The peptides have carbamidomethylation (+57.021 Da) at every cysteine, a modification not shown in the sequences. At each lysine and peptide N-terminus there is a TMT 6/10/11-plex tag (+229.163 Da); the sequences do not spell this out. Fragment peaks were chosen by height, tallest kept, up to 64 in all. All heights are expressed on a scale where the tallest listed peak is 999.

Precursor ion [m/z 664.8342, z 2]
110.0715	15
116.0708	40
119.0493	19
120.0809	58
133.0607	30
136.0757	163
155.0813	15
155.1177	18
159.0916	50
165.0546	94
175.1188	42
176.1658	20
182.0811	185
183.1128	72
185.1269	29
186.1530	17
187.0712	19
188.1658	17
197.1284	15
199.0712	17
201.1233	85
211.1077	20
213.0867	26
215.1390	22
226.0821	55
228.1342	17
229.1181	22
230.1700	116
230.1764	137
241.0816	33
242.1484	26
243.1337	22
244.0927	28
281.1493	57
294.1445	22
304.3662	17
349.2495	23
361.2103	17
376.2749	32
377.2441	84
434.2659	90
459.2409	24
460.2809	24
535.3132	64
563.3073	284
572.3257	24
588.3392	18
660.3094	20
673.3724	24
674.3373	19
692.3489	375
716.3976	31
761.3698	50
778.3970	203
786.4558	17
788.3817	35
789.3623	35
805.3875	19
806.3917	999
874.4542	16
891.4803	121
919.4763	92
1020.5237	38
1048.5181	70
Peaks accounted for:
182.0811  y1
281.1493  y2
377.2441  b1
434.2659  b2
563.3073  b3
692.3489  b4
806.3917  b5
919.4763  b6
1048.5181  b7
674.3373  b4-H2O
788.3817  b5-H2O
789.3623  b5-NH3
349.2495  a1
535.3132  a3
778.3970  a5
891.4803  a6
1020.5237  a7
187.0712  internal GE
201.1233  internal EV-CO
211.1077  internal EV-H2O
215.1390  internal IE-CO
226.0821  internal EN-H2O
228.1342  internal NI
229.1181  internal EV
243.1337  internal IE
244.0927  internal EN
120.0809  imm F
136.0757  imm Y
230.1700  whole tag
Hits: {"FGEENIEVY": "99%"}
Modifications: only the fixed ones
Calculated monoisotopic mass: 1327.6499 Da
Precursor mass error: +3.0 ppm
Share of listed intensity explained: 76%
Cleavages seen: 8 of 8
Protein match: Thioredoxin reductase 1, cytoplasmic (TXNRD1, Q16881)
Organism: Homo sapiens

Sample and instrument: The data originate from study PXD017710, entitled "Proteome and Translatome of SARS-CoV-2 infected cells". Biological source: Homo sapiens. The sample: run type: fraction series; material: cells; fraction: 1. The enzyme used for digestion was trypsin. Recorded with HCD fragmentation (instrument: Q Exactive HF).